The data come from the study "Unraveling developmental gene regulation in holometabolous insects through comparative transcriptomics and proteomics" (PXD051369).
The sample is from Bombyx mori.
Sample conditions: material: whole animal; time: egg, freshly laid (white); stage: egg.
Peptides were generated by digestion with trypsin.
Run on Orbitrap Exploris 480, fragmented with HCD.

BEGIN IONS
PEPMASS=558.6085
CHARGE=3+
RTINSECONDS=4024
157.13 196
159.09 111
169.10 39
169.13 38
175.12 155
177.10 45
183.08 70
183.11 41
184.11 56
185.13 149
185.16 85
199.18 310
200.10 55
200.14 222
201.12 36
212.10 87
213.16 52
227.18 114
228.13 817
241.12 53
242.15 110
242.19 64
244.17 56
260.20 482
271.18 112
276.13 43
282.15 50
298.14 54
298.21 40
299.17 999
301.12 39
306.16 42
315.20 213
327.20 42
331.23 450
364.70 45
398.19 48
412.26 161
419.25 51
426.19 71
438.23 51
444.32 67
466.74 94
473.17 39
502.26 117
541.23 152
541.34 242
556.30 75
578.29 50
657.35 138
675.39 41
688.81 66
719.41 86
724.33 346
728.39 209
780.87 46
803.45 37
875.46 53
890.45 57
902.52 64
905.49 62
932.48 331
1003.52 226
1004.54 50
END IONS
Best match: unknown
Observed mass: 1672.804 Da